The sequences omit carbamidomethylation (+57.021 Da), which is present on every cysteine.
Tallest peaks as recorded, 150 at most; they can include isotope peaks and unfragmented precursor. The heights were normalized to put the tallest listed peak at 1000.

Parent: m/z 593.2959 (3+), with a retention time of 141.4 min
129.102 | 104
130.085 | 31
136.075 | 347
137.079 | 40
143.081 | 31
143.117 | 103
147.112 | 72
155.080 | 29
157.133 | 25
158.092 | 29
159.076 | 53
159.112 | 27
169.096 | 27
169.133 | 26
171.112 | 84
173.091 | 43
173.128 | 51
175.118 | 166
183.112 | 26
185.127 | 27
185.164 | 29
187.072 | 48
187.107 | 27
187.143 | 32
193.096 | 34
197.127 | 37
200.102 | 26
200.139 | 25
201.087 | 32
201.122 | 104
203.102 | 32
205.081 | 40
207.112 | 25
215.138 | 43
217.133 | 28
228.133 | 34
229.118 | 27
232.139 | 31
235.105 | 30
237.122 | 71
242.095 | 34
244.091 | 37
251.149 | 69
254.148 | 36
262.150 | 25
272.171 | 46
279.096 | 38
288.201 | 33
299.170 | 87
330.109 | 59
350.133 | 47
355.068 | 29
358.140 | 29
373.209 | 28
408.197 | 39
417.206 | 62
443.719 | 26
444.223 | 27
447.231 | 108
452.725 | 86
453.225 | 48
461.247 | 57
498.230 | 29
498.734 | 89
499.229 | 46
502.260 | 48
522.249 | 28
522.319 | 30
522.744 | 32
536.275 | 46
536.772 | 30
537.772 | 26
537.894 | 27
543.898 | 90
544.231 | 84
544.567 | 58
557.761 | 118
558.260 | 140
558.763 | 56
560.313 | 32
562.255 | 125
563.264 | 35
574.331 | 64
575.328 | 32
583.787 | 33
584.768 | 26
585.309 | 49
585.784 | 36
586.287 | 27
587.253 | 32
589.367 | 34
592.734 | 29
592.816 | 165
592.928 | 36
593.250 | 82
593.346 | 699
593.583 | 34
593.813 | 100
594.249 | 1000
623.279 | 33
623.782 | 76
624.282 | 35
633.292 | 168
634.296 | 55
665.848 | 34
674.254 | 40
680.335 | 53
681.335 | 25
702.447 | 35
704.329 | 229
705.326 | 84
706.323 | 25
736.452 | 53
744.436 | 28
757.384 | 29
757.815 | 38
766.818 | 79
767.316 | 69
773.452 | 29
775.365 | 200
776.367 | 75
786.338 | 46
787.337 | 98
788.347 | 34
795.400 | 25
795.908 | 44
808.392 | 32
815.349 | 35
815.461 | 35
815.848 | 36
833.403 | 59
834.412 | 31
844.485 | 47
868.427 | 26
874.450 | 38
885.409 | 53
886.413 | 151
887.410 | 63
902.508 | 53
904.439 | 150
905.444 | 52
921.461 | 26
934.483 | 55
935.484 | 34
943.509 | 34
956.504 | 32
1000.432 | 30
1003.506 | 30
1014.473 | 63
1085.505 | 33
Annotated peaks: [(175.12, "y1 +R"), (232.14, "y2 +G"), (447.23, "y4 +SQ"), (562.26, "y5 +D"), (633.29, "y6 +A"), (704.33, "y7 +A"), (775.37, "y8 +A"), (833.40, "b7"), (417.21, "b7²⁺"), (904.44, "b8 +A"), (452.73, "b8²⁺"), (1003.51, "b9 +V"), (502.26, "b9²⁺"), (158.09, "y1-NH3"), (585.31, "b5-H2O"), (408.20, "b7-H2O²⁺"), (443.72, "b8-H2O²⁺"), (444.22, "b8-H2O²⁺ iso1"), (453.23, "b8²⁺ iso1"), (563.26, "y5 iso1"), (634.30, "y6 iso1"), (705.33, "y7 iso1"), (776.37, "y8 iso1"), (834.41, "b7 iso1"), (905.44, "b8 iso1")]
First choice: M[Oxidation]KTP[Oxidation]LTEAVAAADSQGR - 0.70; else none of these - 0.30
Measured neutral mass: 1776.866 Da

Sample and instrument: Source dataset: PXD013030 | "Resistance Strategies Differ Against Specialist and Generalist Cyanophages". Digestion of the proteins employed trypsin. Instrument = Q Exactive; fragmentation = HCD.